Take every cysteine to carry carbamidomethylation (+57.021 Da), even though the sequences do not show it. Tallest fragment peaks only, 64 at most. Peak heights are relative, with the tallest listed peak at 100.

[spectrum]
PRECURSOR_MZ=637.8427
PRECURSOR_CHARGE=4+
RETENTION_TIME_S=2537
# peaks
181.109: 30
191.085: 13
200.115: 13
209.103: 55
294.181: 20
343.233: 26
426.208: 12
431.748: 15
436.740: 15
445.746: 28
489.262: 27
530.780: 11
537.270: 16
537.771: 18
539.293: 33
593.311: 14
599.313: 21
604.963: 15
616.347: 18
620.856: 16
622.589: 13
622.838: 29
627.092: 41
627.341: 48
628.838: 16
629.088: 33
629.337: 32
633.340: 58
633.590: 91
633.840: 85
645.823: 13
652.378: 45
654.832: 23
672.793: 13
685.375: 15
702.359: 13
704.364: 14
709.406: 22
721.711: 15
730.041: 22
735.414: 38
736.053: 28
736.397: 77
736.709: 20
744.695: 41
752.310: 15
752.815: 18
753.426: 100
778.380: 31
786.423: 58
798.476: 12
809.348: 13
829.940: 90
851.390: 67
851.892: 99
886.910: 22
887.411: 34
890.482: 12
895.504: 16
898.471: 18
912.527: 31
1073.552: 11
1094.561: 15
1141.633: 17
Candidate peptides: {"(carb)-RPELLTHSTTEVTQPRTNTPVK": "near certain, 99%"}
Mods: carbamylation on the N-terminus; Theoretical neutral mass: 2547.3405 Da; Precursor mass error: +0.5 ppm; Intensity explained: 55%; Bond coverage: 13 of 21; Species: Homo sapiens
Ion assignments:
753.426 b6
633.590 p-17^4
829.940 y15^2
633.840 p-17^4 isotope
736.397 b6-17
786.423 y14^2
633.340 p-18^4
652.378 b5
735.414 b6-18
539.293 b4
912.527 y8
445.746 b7^2
736.053 b19^3
489.262 b8^2
343.233 y3
654.832 b11^2
599.313 y16^3
898.471 y16^2
1141.633 y10
620.856 y11^2
895.504 y8-17
1094.561 b19-18^2
436.740 b7-18^2
685.375 y12^2
704.364 b12^2
645.823 b11-18^2
702.359 b18^3
200.115 b1
890.482 b7
426.208 b3
530.780 b9-18^2

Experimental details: Sample: Homo sapiens. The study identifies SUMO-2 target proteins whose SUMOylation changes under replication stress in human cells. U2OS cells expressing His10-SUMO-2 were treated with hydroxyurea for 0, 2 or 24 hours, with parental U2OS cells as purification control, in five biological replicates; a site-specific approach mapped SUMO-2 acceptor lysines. Recorded for this sample: strain: U2OS; treatment: hydroxyurea; time: 24 h; extract: His10-SUMO-2 conjugate purification (denaturing). The peptides result from digestion with trypsin. Ions fragmented via HCD.